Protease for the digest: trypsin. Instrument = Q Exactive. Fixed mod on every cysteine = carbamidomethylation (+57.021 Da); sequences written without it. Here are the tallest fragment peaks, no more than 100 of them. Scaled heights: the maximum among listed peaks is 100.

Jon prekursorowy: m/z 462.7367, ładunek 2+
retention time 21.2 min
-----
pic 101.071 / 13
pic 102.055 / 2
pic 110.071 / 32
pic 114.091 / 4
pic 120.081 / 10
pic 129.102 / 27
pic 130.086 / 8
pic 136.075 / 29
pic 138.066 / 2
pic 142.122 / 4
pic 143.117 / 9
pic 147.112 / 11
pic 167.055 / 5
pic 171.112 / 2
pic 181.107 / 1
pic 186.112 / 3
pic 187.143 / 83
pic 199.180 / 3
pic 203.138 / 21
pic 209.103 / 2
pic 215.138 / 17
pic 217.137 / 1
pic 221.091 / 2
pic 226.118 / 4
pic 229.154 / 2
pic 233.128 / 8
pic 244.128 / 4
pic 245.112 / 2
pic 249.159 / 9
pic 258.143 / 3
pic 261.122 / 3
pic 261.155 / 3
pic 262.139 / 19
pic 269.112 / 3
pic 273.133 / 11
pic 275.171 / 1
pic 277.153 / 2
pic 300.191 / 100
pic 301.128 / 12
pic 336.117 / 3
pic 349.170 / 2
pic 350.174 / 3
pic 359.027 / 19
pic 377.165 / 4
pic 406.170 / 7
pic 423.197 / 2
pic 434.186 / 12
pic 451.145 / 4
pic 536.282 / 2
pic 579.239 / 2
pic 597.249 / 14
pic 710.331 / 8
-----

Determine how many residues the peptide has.
A total of 8 residues.

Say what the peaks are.
147.112 [y1], 262.139 [y2], 377.165 [y3], 434.186 [y4], 597.249 [y5], 710.331 [y6], 215.138 [b2], 129.102 [y1-H2O], 130.086 [y1-NH3], 244.128 [y2-H2O], 245.112 [y2-NH3], 579.239 [y5-H2O], 187.143 [a2], 336.117 [int(YGD)], 451.145 [int(YGDD)], 136.075 [Imm-Y]

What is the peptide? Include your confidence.
TLIYGDDK
Posterior probability: 0.99